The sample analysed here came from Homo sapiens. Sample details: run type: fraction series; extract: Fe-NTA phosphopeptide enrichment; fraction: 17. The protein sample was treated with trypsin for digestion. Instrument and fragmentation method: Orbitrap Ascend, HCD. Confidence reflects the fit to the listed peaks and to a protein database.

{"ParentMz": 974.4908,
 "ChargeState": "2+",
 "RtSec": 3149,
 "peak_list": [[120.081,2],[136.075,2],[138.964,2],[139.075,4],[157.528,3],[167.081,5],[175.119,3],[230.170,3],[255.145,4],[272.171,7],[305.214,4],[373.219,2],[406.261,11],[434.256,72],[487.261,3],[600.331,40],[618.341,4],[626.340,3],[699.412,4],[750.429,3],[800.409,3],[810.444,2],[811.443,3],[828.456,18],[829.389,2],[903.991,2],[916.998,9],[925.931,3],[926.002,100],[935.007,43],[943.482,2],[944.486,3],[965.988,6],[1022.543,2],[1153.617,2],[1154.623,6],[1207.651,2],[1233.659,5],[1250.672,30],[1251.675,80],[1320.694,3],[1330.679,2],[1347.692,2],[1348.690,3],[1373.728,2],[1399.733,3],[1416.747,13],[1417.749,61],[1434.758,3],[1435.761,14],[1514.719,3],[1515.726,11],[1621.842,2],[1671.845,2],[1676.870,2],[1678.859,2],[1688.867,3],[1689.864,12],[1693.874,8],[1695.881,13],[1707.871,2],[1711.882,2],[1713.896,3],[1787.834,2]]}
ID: [TMTpro]-EPS[Phospho]PPIDEVINTPR
Confidence: 99%
PTMs: a TMTpro tag on the N-terminus and phosphorylation on S3; Molecular formula: C76[13C]7H136N19[15N]2O30P; Theoretical neutral mass: 1946.9675 Da; Precursor error: -0.2 ppm; Share of listed intensity explained: 33%; Backbone bonds with an ion: 10 of 13; Organism: Homo sapiens; Measured neutral mass: 1946.967 Da
Interpreted peaks: {"y1": 175.119, "y2-17": 255.145, "y2": 272.171, "cleaved tag": 305.214, "y3": 373.219, "a1": 406.261, "b1": 434.256, "y4": 487.261, "b3-98": 600.331, "y6": 699.412, "y7-18": 810.444, "y7": 828.456, "y8": 943.482, "b7-98": 1022.543, "y10": 1153.617, "y11": 1250.672, "y13-98": 1416.747, "y13": 1514.719}